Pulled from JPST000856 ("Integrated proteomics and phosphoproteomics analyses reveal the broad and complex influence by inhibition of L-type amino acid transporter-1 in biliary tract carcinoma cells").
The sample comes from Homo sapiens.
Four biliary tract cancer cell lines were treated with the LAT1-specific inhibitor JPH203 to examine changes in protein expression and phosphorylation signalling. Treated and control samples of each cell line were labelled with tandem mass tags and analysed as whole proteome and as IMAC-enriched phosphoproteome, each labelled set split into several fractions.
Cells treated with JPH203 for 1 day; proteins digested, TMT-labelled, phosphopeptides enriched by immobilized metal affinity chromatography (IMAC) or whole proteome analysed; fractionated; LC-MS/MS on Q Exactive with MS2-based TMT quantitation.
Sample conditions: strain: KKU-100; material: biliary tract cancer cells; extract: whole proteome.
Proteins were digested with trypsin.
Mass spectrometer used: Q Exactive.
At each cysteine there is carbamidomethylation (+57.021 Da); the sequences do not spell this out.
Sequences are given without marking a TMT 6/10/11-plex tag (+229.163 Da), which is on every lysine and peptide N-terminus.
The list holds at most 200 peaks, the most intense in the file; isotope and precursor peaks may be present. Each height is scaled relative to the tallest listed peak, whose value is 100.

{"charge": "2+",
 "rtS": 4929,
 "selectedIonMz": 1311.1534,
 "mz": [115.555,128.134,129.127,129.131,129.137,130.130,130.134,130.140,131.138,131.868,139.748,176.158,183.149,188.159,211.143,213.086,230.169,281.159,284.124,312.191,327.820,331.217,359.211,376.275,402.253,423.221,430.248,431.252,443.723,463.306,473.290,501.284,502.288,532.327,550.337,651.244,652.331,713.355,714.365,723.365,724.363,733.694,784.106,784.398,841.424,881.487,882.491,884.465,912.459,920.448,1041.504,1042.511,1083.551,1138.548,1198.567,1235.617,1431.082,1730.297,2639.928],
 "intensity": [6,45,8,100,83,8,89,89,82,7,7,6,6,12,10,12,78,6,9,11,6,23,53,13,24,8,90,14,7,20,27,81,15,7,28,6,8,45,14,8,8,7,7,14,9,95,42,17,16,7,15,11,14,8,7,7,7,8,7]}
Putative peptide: EAAPDAGAEPITADSDPAYSSK, very high, 99%
Precursor mass error: +0.5 ppm
Intensity explained: 90%
Bond coverage: 15 of 21
Species: Homo sapiens
Order taken from the database: P4-D5, I11-A13, S15-D16, P17-Y19
Fragment annotation: tag reporter at 128.13 | tag reporter at 129.13 | tag reporter at 129.13 | tag reporter at 129.14 | tag reporter at 130.13 | tag reporter at 130.13 | tag reporter at 130.14 | tag reporter at 131.14 | internal-PI-28 at 183.15 | internal-PI at 211.14 | internal-PD at 213.09 | whole tag at 230.17 | internal-APD at 284.12 | internal-PIT at 312.19 | a_1 at 331.22 | b_1 at 359.21 | y_1 at 376.28 | a_2 at 402.25 | b_2 at 430.25 | b_2 isotope at 431.25 | y_2 at 463.31 | a_3 at 473.29 | b_3 at 501.28 | b_3 isotope at 502.29 | y_3-18 at 532.33 | y_3 at 550.34 | b_5 at 713.36 | b_5 isotope at 714.37 | b_6 at 784.40 | b_7 at 841.42 | y_6 at 881.49 | y_6 isotope at 882.49 | a_8 at 884.47 | b_8 at 912.46 | b_9 at 1041.50 | b_9 isotope at 1042.51 | y_8 at 1083.55 | b_10 at 1138.55 | y_9 at 1198.57